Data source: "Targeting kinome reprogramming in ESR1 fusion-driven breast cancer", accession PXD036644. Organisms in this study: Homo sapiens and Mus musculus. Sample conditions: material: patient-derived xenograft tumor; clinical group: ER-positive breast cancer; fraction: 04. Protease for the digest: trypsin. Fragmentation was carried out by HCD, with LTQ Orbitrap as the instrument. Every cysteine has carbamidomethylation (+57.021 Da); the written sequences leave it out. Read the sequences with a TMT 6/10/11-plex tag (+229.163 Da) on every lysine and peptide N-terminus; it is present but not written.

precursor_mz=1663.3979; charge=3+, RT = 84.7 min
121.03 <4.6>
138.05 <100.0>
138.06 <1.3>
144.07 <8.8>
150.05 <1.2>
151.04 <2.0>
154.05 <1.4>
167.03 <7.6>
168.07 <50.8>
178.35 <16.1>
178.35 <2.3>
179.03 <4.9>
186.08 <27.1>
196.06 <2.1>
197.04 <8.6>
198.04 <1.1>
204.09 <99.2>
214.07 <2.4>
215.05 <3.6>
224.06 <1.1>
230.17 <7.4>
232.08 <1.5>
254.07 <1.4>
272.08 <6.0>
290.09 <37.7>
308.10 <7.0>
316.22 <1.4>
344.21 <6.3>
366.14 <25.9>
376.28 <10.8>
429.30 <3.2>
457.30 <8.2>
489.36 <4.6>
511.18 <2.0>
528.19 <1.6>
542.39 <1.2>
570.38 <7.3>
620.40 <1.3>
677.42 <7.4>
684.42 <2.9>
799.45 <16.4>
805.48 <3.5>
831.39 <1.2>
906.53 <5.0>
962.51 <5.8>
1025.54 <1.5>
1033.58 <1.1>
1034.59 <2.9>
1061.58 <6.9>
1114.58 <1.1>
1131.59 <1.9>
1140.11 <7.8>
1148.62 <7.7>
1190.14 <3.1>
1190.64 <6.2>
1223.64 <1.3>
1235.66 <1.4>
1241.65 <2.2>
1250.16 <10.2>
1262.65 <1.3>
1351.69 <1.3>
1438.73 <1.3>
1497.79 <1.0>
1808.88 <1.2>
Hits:
1. NLINDYVSNQTQGMIK, glycosylated (about 2691 Da of glycan, composition uncertain), taking the precursor as the M+1 isotope peak, 0.90
Explained peaks: HexNAc fragment oxonium 138.05, HexNAc fragment oxonium 144.07, HexNAc-2H2O oxonium 168.07, HexNAc-H2O oxonium 186.08, HexNAc oxonium 204.09, whole tag 230.17, NeuGc-H2O oxonium 290.09, NeuGc oxonium 308.10, a1 316.22, b1 344.21, HexHexNAc oxonium 366.14, y1 376.28, a2 429.30, b2 457.30, y2 489.36, Hex2HexNAc oxonium 528.19, a3 542.39, b3 570.38, y3 620.40, y4 677.42, b4 684.42, b5 799.45, y5 805.48, y6 906.53, b6 962.51, a7 1033.58, y7 1034.59, b7 1061.58, b8-NH3 1131.59, b8 1148.62, y9 1235.66, Y1^2+ 1250.16, b9 1262.65, Y2^2+ 1351.69, y11 1497.79